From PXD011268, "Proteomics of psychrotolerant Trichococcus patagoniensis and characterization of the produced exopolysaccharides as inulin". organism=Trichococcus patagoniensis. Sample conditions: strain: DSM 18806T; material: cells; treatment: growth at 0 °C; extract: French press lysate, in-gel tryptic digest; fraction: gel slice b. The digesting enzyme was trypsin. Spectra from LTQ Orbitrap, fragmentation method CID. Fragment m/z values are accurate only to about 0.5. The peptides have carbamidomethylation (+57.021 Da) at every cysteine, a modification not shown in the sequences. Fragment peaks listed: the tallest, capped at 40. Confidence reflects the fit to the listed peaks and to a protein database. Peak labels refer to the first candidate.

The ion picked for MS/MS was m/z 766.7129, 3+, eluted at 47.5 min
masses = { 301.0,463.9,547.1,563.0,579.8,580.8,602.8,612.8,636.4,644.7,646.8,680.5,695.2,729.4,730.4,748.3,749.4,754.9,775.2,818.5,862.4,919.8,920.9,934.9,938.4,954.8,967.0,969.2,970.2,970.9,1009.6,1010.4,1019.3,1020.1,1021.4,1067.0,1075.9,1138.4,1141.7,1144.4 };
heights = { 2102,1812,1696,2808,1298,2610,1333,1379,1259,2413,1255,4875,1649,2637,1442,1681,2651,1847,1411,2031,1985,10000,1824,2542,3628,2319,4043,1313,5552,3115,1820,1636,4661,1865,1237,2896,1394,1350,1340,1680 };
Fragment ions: 547.1 y5, 580.8 b11^2+, 636.4 b12-H2O^2+, 680.5 b13^2+, 754.9 y14^2+, 775.2 y7, 919.8 b17^2+, 938.4 y8, 954.8 y18^2+, 1009.6 y9, 1138.4 y10
Call: EIM[+15.9949]SGQQAEAVEAYIDSISLK (prob. 90%)
Modifications: oxidation on M3 | Precursor mass error: +3.1 ppm | Matched intensity: 34% | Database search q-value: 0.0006 | Protein match: Leucine--tRNA ligase (leuS, A0A2T5IKM5)